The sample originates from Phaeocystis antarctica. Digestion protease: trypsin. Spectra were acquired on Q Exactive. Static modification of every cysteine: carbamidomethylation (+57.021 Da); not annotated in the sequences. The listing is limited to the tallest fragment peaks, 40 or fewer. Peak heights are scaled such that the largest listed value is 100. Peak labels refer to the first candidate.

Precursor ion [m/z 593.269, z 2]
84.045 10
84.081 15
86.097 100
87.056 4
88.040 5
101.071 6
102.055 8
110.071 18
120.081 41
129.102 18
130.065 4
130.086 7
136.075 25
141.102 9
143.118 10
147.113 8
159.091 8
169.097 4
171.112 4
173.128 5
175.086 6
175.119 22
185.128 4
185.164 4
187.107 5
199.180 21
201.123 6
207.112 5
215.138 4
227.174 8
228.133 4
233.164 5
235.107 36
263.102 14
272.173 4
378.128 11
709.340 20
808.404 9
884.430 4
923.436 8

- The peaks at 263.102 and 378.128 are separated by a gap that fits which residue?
  The two peaks differ by 115.026; this matches aspartate (D), residue mass 115.027.

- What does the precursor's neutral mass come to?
  1184.523 Da; that is (m/z − 1.00728) times 2.

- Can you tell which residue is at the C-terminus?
  R, that is, arginine.

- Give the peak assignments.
  y1 +R at 175.119, y5 at 709.340, y6 +V at 808.404, y7 +D at 923.436, b2 +DF at 263.102, b3 +D at 378.128, a1 at 88.040, a2 at 235.107, imm(Q-NH3) at 84.045, imm(Q) at 101.071, imm(F) at 120.081, imm(Y) at 136.075, imm(W) at 159.091

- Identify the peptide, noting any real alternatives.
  {"DFDVGQYWR": "99%"}

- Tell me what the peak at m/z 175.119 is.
  m/z 175.119 is due to y1, that is, the last residue (R), charge 1+.

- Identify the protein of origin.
  Nodulation protein E (PANT1444_LOCUS19973, A0A7S0I3E9), residues 70 to 78.

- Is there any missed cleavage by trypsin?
  No missed sites.

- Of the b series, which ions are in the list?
  b2 and b3.